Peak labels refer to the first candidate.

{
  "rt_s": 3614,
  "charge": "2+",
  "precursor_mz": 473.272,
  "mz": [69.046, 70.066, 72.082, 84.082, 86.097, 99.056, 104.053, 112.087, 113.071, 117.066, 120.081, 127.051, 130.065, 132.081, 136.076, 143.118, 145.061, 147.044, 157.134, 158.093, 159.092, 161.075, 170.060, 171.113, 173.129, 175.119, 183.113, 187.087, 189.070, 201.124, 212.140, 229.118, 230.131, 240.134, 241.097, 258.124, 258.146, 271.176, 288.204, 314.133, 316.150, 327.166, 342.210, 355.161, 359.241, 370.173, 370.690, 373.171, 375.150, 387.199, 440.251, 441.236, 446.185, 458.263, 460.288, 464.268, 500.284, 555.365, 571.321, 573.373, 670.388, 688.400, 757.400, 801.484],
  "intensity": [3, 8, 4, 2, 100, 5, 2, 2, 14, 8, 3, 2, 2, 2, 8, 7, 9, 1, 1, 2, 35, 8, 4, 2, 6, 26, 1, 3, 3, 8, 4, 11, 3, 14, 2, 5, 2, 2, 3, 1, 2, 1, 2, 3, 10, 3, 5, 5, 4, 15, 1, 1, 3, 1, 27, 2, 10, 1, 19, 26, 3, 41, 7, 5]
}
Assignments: y1 +R at 175.119 | y2 +L at 288.204 | y3 +A at 359.241 | y4 +T at 460.288 | y5 +L at 573.373 | y6 +D at 688.400 | y7 +L at 801.484 | b2 +GS at 145.061 | b3 +L at 258.146 | b4 +D at 373.171 | y1-NH3 at 158.093 | y2-NH3 at 271.176 | y3-NH3 at 342.210 | y5-H2O at 555.365 | y6-H2O at 670.388 | b2-H2O at 127.051 | b3-H2O at 240.134 | b4-H2O at 355.161 | a2 at 117.066 | p-H2O++ at 464.268 | internal SL-CO at 173.129 | internal SL-H2O at 183.113 | internal SL at 201.124 | internal LD at 229.118 | internal SLD at 316.150 | Imm-L/I at 86.097 | Imm-R-NH3 at 112.087
Putative peptide: GSLDLTALR (99%)
Mods: none
Elemental formula: C40H72N12O14
Explained intensity: 61%
Bond coverage: 7 of 8
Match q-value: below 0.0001
Protein: DEAD/DEAH box helicase domain protein (Pden_4366, A1BA86)
Residues: 150-158
Residues whose order the peaks leave open: G1-S2
Likely interfering peptide: GMWAIPDR (2+, m/z 473.23): b2 at 189.070 | b3 at 375.150 | y3 at 387.199 | b4 at 446.185 | y4 at 500.284 | y5 at 571.321 | y6 at 757.400

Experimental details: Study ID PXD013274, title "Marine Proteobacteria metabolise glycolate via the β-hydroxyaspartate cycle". The biological source of the sample is Paracoccus denitrificans PD1222. Sample details: strain: PD1222; material: cells; time: mid-exponential phase; extract: SDS lysate, tryptic peptides (SP3). The protease here was trypsin. The spectra were recorded on Q Exactive.